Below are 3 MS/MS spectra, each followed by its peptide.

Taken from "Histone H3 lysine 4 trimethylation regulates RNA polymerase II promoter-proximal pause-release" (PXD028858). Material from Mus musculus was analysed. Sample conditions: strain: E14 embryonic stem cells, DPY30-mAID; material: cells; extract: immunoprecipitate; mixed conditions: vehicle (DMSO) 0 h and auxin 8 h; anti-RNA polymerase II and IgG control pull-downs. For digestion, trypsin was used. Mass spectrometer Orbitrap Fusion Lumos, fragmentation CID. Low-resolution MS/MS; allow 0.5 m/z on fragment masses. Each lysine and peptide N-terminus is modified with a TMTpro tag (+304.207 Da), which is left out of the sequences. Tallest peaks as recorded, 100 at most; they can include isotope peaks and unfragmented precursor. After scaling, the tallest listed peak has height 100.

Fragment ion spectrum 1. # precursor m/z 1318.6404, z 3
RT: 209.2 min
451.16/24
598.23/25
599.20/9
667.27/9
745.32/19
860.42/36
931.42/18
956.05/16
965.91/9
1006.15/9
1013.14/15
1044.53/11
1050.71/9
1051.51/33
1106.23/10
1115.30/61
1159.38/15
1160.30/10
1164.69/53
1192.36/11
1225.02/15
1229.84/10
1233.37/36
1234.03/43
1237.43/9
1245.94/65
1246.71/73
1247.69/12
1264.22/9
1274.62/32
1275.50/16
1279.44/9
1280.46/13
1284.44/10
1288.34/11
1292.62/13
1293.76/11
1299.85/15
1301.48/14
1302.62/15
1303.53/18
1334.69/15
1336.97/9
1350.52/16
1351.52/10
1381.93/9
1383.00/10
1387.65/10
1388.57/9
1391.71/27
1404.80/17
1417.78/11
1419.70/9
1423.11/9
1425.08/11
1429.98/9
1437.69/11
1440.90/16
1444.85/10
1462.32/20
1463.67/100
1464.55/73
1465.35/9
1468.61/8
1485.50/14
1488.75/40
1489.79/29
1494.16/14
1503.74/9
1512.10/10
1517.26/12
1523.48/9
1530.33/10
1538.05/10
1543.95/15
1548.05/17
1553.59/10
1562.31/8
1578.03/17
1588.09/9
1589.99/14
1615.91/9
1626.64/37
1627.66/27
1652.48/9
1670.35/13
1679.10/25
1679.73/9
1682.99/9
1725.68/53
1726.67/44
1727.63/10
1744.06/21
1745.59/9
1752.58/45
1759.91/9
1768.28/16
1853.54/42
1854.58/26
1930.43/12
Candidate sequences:
* DPDEDSDNSAIYVQGLNDNVTLDDLADFFK (99%)
Mods: only the fixed ones; Calculated mass: 3952.8987 Da; Explained intensity: 53%; Protein: RNA-binding protein EWS (Ewsr1, Q61545); Residues the ladder does not order: P2-N8, N17-V20
Identified fragments: y1 at 451.16 | y2 at 598.23 | y2 13C at 599.20 | y3 at 745.32 | y4 at 860.42 | y5 at 931.42 | b15^2 at 956.05 | y14^2 at 965.91 | y6 at 1044.53 | y16^2 at 1051.51 | y17^2 at 1115.30 | y18^2 at 1164.69 | b8 at 1192.36 | b20^2 at 1234.03 | y19^2 at 1245.94 | y8 at 1274.62 | y8 13C at 1275.50 | b9 at 1279.44 | y20^2 at 1302.62 | b10 at 1350.52 | b10 13C at 1351.52 | y22^2 at 1381.93 | y9 at 1387.65 | y9 13C at 1388.57 | b11 at 1463.67 | b11 13C at 1464.55 | y10 at 1488.75 | y10 13C at 1489.79 | b25^2 at 1512.10 | b12 at 1626.64 | b12 13C at 1627.66 | b13 at 1725.68 | b13 13C at 1726.67 | b29^2 at 1752.58 | y29^2 at 1768.28

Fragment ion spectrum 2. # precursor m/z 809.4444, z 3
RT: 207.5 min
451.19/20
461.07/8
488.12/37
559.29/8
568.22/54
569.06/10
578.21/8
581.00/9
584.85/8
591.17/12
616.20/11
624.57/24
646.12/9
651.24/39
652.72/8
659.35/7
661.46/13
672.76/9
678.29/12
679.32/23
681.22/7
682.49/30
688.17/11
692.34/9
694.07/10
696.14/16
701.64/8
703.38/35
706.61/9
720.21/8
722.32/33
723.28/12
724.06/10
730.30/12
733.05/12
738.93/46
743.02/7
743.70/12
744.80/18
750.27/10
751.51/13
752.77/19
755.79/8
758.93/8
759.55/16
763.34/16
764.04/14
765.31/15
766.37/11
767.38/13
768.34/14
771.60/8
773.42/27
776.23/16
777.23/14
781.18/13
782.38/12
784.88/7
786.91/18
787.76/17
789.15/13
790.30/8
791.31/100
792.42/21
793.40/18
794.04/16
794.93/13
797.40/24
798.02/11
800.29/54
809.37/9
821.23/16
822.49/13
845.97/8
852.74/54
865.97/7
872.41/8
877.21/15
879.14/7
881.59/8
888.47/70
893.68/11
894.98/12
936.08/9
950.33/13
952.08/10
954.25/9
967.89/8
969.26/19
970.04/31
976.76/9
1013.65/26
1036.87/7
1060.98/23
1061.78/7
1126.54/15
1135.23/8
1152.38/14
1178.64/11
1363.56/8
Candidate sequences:
* VEM(ox)LDNLLDIEVAYSLLR (90%)
Mods: oxidation on M3; Calculated mass: 2425.3099 Da; Explained intensity: 32%; Protein: Poly [ADP-ribose] polymerase 1 (Parp1, P11103); Residues the ladder does not order: V1-N6
Identified fragments: y4 at 488.12 | b7^2 at 568.22 | y5 at 651.24 | b9^2 at 682.49 | y12^2 at 703.38 | y6 at 722.32 | y6 13C at 723.28 | b10^2 at 738.93 | y7 at 821.23 | b12^2 at 852.74 | b13^2 at 888.47 | y8 at 950.33 | b14^2 at 970.04 | b15^2 at 1013.65 | b17^2 at 1126.54 | y10 at 1178.64 | b9 at 1363.56

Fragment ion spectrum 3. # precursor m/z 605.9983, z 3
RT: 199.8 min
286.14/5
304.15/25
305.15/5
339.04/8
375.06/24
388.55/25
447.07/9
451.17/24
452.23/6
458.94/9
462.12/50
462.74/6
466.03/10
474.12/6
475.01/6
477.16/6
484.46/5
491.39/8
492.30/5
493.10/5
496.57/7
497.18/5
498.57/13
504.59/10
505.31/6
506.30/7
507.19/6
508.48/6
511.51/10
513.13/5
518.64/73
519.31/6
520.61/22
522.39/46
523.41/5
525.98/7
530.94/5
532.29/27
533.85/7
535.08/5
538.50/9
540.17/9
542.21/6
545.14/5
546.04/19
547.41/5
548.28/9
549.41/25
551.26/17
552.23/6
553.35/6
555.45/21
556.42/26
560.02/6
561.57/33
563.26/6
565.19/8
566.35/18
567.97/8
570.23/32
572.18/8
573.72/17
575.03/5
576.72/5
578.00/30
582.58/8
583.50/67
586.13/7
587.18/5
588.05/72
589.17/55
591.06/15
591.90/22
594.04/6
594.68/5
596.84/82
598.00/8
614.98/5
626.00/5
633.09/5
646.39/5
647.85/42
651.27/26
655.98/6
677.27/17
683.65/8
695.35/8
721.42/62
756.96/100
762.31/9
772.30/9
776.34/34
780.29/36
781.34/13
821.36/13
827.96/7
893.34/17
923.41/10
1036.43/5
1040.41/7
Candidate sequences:
* SSVVVFIEEFAER (99%)
Mods: only the fixed ones; Calculated mass: 1814.9739 Da; Explained intensity: 46%; Protein: UDP-N-acetylglucosamine transferase subunit ALG13 (Alg13, Q9D8C3); Residues the ladder does not order: S1-V4
Identified fragments: y2-H2O at 286.14 | y2 at 304.15 | y3 at 375.06 | y7^2 at 447.07 | a2 at 451.17 | b6^2 at 462.12 | b7^2 at 518.64 | y8^2 at 520.61 | y4 at 522.39 | y4 13C at 523.41 | y9^2 at 570.23 | b8^2 at 583.50 | b9^2 at 647.85 | y5 at 651.27 | b4 at 677.27 | b10^2 at 721.42 | b11^2 at 756.96 | b5 at 776.34 | y6 at 780.29 | y6 13C at 781.34 | b12^2 at 821.36 | y7 at 893.34 | b6 at 923.41 | b7 at 1036.43 | y8 at 1040.41